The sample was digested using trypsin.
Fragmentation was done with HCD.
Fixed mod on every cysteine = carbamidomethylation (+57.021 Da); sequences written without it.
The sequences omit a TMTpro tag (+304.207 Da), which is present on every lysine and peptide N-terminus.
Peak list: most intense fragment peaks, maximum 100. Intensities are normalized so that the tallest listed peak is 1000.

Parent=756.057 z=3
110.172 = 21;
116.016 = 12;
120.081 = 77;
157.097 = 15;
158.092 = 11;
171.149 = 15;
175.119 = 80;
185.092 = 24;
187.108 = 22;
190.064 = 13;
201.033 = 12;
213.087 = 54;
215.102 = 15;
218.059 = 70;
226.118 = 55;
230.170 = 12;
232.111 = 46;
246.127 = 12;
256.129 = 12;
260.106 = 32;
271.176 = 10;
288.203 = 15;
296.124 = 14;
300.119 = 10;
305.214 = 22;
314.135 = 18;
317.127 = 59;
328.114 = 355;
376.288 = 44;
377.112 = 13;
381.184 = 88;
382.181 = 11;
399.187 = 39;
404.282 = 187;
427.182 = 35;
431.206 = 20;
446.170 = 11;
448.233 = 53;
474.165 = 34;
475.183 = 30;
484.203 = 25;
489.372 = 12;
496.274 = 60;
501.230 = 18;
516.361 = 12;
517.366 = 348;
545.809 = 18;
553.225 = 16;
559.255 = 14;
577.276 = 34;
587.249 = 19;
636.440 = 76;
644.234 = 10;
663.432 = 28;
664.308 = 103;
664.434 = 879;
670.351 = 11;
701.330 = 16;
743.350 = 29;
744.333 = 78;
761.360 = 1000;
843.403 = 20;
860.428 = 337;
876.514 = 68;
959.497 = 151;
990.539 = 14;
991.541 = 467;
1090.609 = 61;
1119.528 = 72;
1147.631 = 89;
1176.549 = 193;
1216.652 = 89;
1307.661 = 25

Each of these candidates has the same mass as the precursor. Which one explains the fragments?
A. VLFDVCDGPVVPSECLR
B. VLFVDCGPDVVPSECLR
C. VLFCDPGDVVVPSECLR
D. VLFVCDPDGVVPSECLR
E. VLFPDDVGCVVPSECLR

Candidate E, VLFPDDVGCVVPSECLR.

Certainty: 0.99
Peak annotations: 761.36 is y6, 664.43 is b3, 991.54 is b6, 328.11 is int(PDD), 517.37 is b2, 860.43 is y7, 1176.55 is y10, 404.28 is b1, 959.50 is y8, 664.31 is y5, 1147.63 is b8, 381.18 is y6++, 175.12 is y1, 744.33 is y6-NH3, 120.08 is F immonium, 636.44 is a3, 1119.53 is y9, 218.06 is int(GC), 876.51 is b5, 1090.61 is b7, 317.13 is int(VGC), 213.09 is int(PD), 448.23 is y3, 232.11 is int(CV-CO), 376.29 is a1, 427.18 is int(PDDV), 577.28 is y4, 474.17 is int(PSEC), 260.11 is int(CV), 475.18 is int(FPDD), 743.35 is y6-H2O, 1307.66 is b9, 484.20 is int(PDDVG), 185.09 is int(PS), 187.11 is int(DV-CO), 305.21 is tag ion, 431.21 is y3-NH3, 843.40 is y7-NH3, 587.25 is int(PSECL), 314.14 is int(PSE), 157.10 is int(VG), 288.20 is y2, 215.10 is int(DV), 296.12 is int(PSE-H2O), 190.06 is int(GC-CO), 377.11 is int(SEC), 489.37 is a2, 158.09 is y1-NH3, 644.23 is int(PDDVGC), 271.18 is y2-NH3